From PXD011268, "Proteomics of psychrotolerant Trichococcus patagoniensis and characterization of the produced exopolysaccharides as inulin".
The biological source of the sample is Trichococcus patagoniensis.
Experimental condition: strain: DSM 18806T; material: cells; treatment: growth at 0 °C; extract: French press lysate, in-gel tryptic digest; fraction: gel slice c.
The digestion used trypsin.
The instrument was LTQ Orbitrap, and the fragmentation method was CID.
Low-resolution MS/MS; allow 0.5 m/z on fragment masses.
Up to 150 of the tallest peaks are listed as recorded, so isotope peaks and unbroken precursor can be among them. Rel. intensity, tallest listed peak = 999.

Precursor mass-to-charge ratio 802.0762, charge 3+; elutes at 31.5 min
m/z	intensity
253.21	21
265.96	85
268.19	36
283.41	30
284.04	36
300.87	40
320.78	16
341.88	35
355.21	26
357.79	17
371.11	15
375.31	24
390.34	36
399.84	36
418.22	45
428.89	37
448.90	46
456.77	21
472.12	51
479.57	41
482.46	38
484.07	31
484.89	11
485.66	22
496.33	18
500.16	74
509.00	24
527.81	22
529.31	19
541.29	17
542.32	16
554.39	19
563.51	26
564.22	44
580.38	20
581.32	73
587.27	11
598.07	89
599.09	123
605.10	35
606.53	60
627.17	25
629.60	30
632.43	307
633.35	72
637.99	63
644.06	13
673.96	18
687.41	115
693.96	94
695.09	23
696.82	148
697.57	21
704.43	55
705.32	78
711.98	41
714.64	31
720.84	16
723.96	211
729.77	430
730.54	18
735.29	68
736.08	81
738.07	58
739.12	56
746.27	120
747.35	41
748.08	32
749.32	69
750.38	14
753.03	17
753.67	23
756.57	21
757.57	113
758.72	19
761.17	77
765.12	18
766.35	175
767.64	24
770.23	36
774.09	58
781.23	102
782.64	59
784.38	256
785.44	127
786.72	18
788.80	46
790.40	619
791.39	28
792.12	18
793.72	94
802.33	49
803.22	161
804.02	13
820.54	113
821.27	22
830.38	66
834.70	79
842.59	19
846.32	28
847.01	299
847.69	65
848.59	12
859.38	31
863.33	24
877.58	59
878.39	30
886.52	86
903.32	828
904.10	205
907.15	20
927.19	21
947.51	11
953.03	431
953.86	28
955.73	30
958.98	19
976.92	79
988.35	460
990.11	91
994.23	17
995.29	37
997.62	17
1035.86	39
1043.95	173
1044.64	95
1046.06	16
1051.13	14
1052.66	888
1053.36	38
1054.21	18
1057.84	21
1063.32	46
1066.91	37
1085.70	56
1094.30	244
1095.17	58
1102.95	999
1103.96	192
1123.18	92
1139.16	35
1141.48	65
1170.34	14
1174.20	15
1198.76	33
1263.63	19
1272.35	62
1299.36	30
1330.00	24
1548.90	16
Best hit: AQTQAVLNGEEPVAHILPC(cam)GGDK (high, 99%)
Monoisotopic mass: 2403.1853 Da; Matched intensity: 42%; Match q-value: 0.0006; From protein: Aspartate-semialdehyde dehydrogenase (asd, A0A2T5IRF1); Protein's organism: Trichococcus patagoniensis; Measured neutral mass: 2403.207 Da; Order not fixed by the main ion series: A1-Q2, N8-E10, P12-H15, P18-K23
Marked peaks: 500.16 b5; 581.32 b6-H2O; 599.09 b6; 632.43 y12++; 696.82 y13++; 736.08 y21+++; 746.27 y7; 747.35 y7 isotope; 847.01 y16++; 859.38 y8; 886.52 b17++; 903.32 y17++; 953.03 y18++; 988.35 y19++; 1052.66 y20++; 1094.30 y21-H2O++; 1102.95 y21++; 1141.48 b11